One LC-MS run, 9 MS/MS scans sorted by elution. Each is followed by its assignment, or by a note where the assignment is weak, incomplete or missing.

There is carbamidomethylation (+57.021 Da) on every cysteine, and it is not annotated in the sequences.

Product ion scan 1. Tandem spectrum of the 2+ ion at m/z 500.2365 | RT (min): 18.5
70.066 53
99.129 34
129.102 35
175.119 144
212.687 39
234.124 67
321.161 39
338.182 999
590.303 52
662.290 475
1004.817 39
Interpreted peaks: 175.12: y1, 338.18: y2, 662.29: b5, 321.16: y2-NH3, 234.12: a2
Best match: NFERDYR
ID confidence: fairly confident, 90%
Theoretical neutral mass: 998.4570 Da
Mass error: +1.5 ppm

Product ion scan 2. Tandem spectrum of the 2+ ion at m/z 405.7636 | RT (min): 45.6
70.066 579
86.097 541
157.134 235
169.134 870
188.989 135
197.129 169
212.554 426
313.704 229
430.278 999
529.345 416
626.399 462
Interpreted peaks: 430.28: y4, 529.35: y5, 626.40: y6, 313.70: y6^2+, 157.13: a2, 169.13: int(PV-CO), 197.13: int(PV), 70.07: imm. P, 86.10: imm. L/I
Best match: LAPVAALR
ID confidence: fairly confident, 90%
Theoretical neutral mass: 809.5123 Da
Mass error: +0.4 ppm

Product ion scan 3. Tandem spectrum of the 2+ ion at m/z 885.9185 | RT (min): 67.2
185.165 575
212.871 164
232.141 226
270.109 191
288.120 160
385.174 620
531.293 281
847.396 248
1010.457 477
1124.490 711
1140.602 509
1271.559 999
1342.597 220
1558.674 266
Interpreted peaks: 232.14: y2, 847.40: y8, 1010.46: y9, 1124.49: y10, 1271.56: y11, 1342.60: y12, 1558.67: y14, 185.17: a2, 270.11: int(DTA-H2O), 288.12: int(DTA)
Best match: LVDTAFNYENEGSVGR
ID confidence: fairly confident, 90%
Theoretical neutral mass: 1769.8220 Da
Mass error: +0.2 ppm

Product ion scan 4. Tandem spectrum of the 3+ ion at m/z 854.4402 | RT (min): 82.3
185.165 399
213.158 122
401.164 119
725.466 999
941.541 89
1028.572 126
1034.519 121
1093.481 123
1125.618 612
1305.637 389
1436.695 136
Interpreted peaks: 725.47: y6, 941.54: y8, 1028.57: y9, 1125.62: y10, 213.16: b2, 1034.52: b10, 1305.64: b13, 1436.70: b14, 185.17: a2, 401.16: int(PSTD)
Best match: VIAQIEGHDAVGDMPSTDPQLIVR
ID confidence: fairly confident, 90%
Theoretical neutral mass: 2560.2955 Da
Mass error: +1.3 ppm

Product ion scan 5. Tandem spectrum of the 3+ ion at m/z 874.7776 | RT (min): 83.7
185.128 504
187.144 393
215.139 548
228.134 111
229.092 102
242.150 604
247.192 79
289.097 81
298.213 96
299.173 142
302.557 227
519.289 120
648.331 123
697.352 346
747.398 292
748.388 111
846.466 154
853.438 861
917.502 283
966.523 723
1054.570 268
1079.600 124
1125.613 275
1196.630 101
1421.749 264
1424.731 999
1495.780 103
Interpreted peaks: 519.29: y5, 648.33: y6, 747.40: y7, 846.47: y8, 917.50: y9, 1054.57: y10, 1125.61: y11, 1196.63: y12, 1424.73: y14, 1495.78: y15, 748.39: y15^2+, 185.13: b2, 298.21: b3, 242.15: int(LQ), 289.10: int(CQ), 299.17: int(LQG)
Best match: AILQGLDAGCQAPMAAHAVVEGSSIR
ID confidence: fairly confident, 90%
Theoretical neutral mass: 2621.3054 Da
Mass error: +2.1 ppm

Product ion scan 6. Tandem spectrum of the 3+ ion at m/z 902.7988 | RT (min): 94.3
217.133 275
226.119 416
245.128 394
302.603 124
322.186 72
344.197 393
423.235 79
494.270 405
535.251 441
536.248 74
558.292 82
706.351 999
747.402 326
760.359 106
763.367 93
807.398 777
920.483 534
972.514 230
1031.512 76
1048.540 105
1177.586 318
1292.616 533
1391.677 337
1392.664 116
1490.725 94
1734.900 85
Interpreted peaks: 322.19: y2, 423.24: y3, 494.27: y4, 706.35: y6, 807.40: y7, 920.48: y8, 1048.54: y9, 1177.59: y10, 1292.62: y11, 1391.68: y12, 747.40: b7, 972.51: b9, 1031.51: y9-NH3, 217.13: int(PF-CO), 226.12: int(PQ), 245.13: int(PF), 344.20: int(PFV), 558.29: int(PFVVD)
Best match: IVKDAGYPQPFVVDEQLTPDATFR
ID confidence: confident, 99%
Theoretical neutral mass: 2705.3701 Da
Mass error: +1.7 ppm

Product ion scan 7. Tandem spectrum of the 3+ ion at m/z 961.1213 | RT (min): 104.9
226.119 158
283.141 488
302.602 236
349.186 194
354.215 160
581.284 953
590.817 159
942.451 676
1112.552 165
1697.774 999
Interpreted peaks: 581.28: y4, 942.45: y7, 1112.55: y9, 1697.77: y14, 283.14: b3, 226.12: int(PQ), 349.19: int(YGK)
Best match: GPQVFSGYYGKPEETEAVFVDGWYR
ID confidence: tentative, 60%

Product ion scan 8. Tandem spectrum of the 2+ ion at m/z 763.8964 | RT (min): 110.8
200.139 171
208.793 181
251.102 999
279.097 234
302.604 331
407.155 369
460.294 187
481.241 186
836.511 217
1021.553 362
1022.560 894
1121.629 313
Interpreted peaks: 460.29: y4, 1021.55: y9, 279.10: b2, 407.16: b3, 251.10: a2
Best match: DYQVADYLVLATR
ID confidence: fairly confident, 90%
Theoretical neutral mass: 1525.7777 Da
Mass error: +0.4 ppm

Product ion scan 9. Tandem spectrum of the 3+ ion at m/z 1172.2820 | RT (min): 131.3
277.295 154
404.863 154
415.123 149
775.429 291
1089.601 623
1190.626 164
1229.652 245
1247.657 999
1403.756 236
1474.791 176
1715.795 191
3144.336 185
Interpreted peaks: 775.43: y8, 1089.60: y12, 1190.63: y13, 1247.66: y14, 1403.76: y16, 1474.79: y17, 1715.80: b16, 1229.65: y14-H2O
Best match: ETTAQEILRDTDGAVDILVAGVGTGGTVTGTGQALK
ID confidence: tentative, 60%

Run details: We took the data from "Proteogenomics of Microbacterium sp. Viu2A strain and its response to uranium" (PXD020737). The material is from Microbacterium sp. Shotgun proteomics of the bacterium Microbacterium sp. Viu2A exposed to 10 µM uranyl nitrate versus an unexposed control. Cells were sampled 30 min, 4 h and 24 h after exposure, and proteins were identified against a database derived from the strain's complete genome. Sample details: strain: Viu2A. The digestion used trypsin. Instrument used: Q Exactive HF.